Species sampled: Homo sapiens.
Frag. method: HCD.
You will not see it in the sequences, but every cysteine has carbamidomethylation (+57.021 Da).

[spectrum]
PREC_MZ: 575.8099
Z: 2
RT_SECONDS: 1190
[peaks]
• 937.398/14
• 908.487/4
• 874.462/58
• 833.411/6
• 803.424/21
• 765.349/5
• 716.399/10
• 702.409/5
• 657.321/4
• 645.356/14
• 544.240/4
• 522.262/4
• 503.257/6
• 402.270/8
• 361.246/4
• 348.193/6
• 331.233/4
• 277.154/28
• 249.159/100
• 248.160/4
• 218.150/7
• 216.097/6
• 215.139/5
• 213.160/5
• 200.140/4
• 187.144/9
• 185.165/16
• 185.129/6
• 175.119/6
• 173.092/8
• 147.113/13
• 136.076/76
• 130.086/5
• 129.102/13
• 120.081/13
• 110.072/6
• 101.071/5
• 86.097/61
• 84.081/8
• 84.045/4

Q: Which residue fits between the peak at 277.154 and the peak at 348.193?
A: The interval measures 71.039 and matches alanine (A), residue mass 71.037.

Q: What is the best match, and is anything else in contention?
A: YIASAGADALAK
Confidence: 99%

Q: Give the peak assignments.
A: 147.113 -> y1, 218.150 -> y2, 331.233 -> y3, 402.270 -> y4, 645.356 -> y7, 716.399 -> y8, 803.424 -> y9, 874.462 -> y10, 277.154 -> b2, 348.193 -> b3, 129.102 -> y1-18, 130.086 -> y1-17, 200.140 -> y2-18, 249.159 -> a2, 185.129 -> IA internal, 216.097 -> SAG internal, 84.081 -> Imm-K-17, 86.097 -> Imm-L/I, 136.076 -> Imm-Y

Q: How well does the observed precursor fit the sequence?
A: Using the theoretical m/z of 575.8088, one obtains an error of +2.0 ppm.

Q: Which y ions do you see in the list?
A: y1, y2, y3, y4, y7, y8, y9 and y10.

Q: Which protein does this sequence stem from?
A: Striatin-3 (STRN3, Q13033), residues 783 to 794 (other genes whose proteins hold it: 1).

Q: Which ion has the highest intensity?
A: m/z 249.159 is identified as a2, representing the first 2 residues (YI), charge 1+, minus CO.